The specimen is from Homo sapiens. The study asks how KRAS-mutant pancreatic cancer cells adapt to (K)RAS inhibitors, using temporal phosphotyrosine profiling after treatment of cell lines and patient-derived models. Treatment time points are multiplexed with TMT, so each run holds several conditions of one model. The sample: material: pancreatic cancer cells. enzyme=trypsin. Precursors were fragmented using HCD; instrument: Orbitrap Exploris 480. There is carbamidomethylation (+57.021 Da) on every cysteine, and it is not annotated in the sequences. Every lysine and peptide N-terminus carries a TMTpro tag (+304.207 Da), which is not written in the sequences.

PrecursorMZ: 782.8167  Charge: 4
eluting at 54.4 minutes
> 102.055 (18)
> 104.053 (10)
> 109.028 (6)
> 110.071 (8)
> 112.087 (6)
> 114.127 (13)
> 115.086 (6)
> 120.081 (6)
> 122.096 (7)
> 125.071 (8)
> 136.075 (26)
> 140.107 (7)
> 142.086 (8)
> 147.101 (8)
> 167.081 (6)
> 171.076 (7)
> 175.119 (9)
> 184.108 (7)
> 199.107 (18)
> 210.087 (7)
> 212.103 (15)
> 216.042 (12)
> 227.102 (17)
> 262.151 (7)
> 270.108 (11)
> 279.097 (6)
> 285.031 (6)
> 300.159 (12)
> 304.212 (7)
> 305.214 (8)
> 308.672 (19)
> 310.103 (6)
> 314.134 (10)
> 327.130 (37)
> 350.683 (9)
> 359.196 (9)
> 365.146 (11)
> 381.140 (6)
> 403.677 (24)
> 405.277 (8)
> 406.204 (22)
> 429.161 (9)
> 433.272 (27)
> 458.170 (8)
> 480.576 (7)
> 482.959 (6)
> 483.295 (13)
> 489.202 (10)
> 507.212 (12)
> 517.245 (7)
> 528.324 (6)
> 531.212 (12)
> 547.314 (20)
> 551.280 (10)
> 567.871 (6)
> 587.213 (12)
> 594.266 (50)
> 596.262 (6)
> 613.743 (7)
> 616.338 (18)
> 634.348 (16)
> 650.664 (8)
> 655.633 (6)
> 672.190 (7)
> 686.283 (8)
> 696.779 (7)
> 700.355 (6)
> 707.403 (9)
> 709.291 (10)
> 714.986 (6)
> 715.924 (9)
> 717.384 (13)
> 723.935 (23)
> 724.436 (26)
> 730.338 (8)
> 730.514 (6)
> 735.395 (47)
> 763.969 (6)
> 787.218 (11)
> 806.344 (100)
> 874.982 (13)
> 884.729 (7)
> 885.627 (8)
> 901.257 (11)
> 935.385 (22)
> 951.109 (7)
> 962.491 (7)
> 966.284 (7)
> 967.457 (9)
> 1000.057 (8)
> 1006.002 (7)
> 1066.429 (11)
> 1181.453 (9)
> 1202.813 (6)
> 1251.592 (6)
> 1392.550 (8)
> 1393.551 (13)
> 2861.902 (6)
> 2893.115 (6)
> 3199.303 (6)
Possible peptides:
1. QNSTPESDY[Phospho]DNTPNDMEPDGMGSSR, likely, 80%
2. QNSTPESDYDNT[Phospho]PNDMEPDGMGSSR, long shot, 10%
Protein's organism: Homo sapiens
Observed mass: 3127.238 Da
Peak labels for the leading candidate: imm E at 102.06, imm M at 104.05, imm R-NH3 at 112.09, imm Y at 136.08, y1 at 175.12, imm Y(ph) at 216.04, y2 at 262.15, int. PDG at 270.11, tag ion at 305.21, int. PES at 314.13, int. PND at 327.13, y8 2+ at 403.68, a1 at 405.28, y4 at 406.20, int. PESD at 429.16, b1 at 433.27, int. PNDM at 458.17, b2 at 547.31, int. PNDME at 587.21, y6 at 594.27, b3-H2O at 616.34, b3 at 634.35, int. PESDY[Phospho] at 672.19, y13 2+ at 696.78, a4 at 707.40, y7 at 709.29, b4-H2O at 717.38, b4 at 735.40, int. PESDY[Phospho]D at 787.22, y8 at 806.34, y9 at 935.39, y10 at 1066.43, y11 at 1181.45, y13 at 1392.55, y13 isotope at 1393.55